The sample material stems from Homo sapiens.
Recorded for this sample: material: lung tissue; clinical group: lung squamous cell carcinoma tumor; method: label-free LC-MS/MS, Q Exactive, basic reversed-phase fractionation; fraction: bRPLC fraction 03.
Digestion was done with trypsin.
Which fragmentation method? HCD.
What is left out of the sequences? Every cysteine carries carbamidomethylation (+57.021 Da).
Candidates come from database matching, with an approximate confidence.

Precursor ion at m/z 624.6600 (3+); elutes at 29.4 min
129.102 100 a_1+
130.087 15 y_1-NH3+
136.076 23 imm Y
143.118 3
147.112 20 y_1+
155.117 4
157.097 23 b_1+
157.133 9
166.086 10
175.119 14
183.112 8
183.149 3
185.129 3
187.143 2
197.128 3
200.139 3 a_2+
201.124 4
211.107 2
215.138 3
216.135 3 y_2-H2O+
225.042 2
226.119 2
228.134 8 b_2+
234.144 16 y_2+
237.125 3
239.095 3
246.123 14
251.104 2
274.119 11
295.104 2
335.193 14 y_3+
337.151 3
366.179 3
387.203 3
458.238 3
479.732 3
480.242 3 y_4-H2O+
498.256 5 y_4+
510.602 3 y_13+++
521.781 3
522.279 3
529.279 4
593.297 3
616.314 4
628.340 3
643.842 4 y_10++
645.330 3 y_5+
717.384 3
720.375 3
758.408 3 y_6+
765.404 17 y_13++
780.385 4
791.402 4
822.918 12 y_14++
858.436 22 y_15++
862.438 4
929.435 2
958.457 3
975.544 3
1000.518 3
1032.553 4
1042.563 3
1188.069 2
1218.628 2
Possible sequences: {"(+43.01)-IADGSVKREDIFYTSK": 0.90}
PTMs: carbamylation on the N-terminus
Chemical formula: C82H130N22O28
Calculated mass: 1870.9425 Da
Precursor error: +8.4 ppm
Share of listed intensity explained: 61%
Bonds covered: 10 of 15
Residues whose order the peaks leave open: G4-V6, K7-D10